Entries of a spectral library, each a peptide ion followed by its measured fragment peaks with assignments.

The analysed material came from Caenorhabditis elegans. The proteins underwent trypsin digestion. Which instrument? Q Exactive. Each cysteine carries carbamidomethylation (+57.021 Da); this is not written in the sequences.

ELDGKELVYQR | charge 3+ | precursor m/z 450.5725
110.072 358, 113.071 380
120.081 403, 129.102 1000
136.076 648 [imm Y], 171.112 265
175.119 501 [y1], 185.165 422
197.128 502, 213.159 202
215.139 385 [a2], 223.108 382
243.134 159 [b2], 251.103 166
276.154 54, 286.148 114 [y2-NH3]
292.129 50, 303.178 200 [y2]
322.916 65, 328.701 58
333.198 252, 360.198 41
375.235 59, 394.721 70
414.198 61, 417.234 356
434.253 60, 439.212 62
466.241 944 [y3], 474.732 134
536.271 182, 549.278 182
554.293 148 [y9++], 565.310 305 [y4]
609.344 149, 626.313 144
649.347 172, 654.307 212 [b6-H2O]
696.376 173, 702.403 158
739.402 46, 763.376 63
767.394 150 [b7-H2O], 807.431 161 [y6]
825.420 228, 877.411 59
938.505 120, 948.452 71
1020.165 38, 1051.590 46
1183.485 47
Estimated confidence: firm, 99%

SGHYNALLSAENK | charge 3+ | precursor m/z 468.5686
102.056 98 [imm E], 110.072 208 [imm H]
120.081 73, 129.102 593 [y1-H2O]
136.076 185 [imm Y], 147.113 154 [y1]
159.076 168 [SA internal], 177.101 53
202.005 45, 226.118 201
244.128 64 [y2-NH3], 261.156 471 [y2]
282.119 99 [b3], 288.121 54 [SAE internal]
293.123 102, 298.116 65
314.147 84, 349.665 207
355.164 68, 358.179 190
372.185 87 [y3-H2O], 390.195 58 [y3]
402.162 47 [SAEN internal], 461.238 308 [y4]
548.267 817 [y5], 558.101 47
559.227 86 [b5], 602.268 83 [a6]
613.239 83 [b6-NH3], 630.264 1000 [b6]
661.348 418 [y6], 698.330 51
715.345 53, 725.332 59 [b7-H2O]
743.354 319 [b7], 781.025 51
803.745 52, 1204.754 51
Estimated confidence: firm, 99%

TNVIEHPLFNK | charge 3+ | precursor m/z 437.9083
98.985 253, 100.112 438
110.072 1000 [imm H], 120.081 315 [imm F]
129.102 929 [y1-H2O], 136.076 889
147.113 391 [y1], 173.129 576
185.164 397, 199.180 239
213.087 169, 216.098 591 [b2]
249.098 164, 261.156 123 [y2]
267.108 166, 270.144 175
309.684 153 [y5++], 321.156 44
329.127 41, 338.182 218
347.138 134, 370.878 646
378.213 171 [y6++], 383.229 54
408.224 117 [y3], 429.766 122
430.272 130, 433.729 128 [y7-H2O++]
442.733 123 [y7++], 451.268 317
482.762 154, 487.286 349
499.273 186 [y8++], 549.820 143
555.812 276, 614.328 287
615.333 358, 618.361 567 [y5]
630.389 141, 676.371 60
721.420 129, 737.407 96
745.449 231, 755.420 54 [y6]
771.420 39, 884.457 111 [y7]
956.539 32
Estimated confidence: firm, 99%

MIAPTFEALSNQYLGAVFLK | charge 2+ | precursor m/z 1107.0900
162.583 74, 171.112 105 [LG internal]
181.097 88, 217.137 533 [a2]
245.131 389 [b2], 260.197 161 [y2]
302.252 64, 316.168 296 [b3]
328.165 273, 333.402 86
348.155 107 [FEA internal], 407.267 593 [y3]
475.218 447 [PTFE internal], 506.334 292 [y4]
532.450 86, 546.253 565 [PTFEA internal]
634.392 630 [y6], 659.343 140 [PTFEAL internal]
747.482 164 [y7], 790.383 108 [b7]
819.061 80, 900.450 300
910.532 139 [y8], 949.506 338 [y17++]
985.033 122 [y18++], 1037.952 89
1110.598 301, 1152.631 303 [y10]
1178.086 109, 1239.676 1000 [y11]
1352.758 588 [y12], 1423.782 616 [y13]
1552.836 452 [y14], 1628.756 117
1800.966 158 [y16], 1899.007 104
Estimated confidence: firm, 99%